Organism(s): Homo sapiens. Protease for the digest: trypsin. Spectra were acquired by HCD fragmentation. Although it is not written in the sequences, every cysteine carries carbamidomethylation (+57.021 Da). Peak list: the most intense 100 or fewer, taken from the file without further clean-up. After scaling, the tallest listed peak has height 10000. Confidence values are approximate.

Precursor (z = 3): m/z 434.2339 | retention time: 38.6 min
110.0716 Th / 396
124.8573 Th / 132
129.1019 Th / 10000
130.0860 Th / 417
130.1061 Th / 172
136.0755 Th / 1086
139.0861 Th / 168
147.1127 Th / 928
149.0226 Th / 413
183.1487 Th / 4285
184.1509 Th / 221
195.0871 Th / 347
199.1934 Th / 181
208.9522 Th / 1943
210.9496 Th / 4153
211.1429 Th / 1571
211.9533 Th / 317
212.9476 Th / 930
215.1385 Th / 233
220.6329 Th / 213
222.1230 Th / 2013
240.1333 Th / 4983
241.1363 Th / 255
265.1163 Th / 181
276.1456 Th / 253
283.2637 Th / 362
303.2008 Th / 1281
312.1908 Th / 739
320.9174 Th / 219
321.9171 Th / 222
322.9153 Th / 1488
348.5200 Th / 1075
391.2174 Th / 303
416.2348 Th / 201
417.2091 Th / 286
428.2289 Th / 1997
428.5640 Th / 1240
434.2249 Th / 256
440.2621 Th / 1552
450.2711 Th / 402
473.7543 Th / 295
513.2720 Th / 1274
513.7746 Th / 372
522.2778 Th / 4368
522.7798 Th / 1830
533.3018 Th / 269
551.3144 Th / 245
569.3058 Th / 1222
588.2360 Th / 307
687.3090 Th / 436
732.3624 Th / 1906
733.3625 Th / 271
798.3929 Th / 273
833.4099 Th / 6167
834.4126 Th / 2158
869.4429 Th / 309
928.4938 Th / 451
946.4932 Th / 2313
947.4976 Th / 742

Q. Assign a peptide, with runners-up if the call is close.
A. EKPLTYEHGVK, probability 99%

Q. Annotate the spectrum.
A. 110.07 immonium H, 129.10 y1-H2O, 130.09 y1-NH3, 130.11 y1-H2O iso1, 136.08 immonium Y, 147.11 y1, 183.15 internal-PL-CO, 184.15 internal-PL-CO iso1, 195.09 internal-HG, 211.14 internal-PL, 215.14 internal-LT, 220.63 y4^2, 240.13 b2-H2O, 241.14 b2-H2O iso1, 265.12 internal-TY, 276.15 y5-H2O^2, 303.20 y3, 312.19 internal-PLT, 348.52 y9^3, 391.22 y10^3, 417.21 y7^2, 428.23 parent-H2O^3, 428.56 parent-H2O^3 iso1, 440.26 y4, 450.27 b4-H2O, 473.75 y8^2, 513.27 y9-H2O^2, 513.77 y9-H2O^2 iso1, 522.28 y9^2, 522.78 y9^2 iso1, 551.31 b5-H2O, 569.31 y5, 732.36 y6, 733.36 y6 iso1, 833.41 y7, 834.41 y7 iso1, 928.49 y8-H2O, 946.49 y8, 947.50 y8 iso1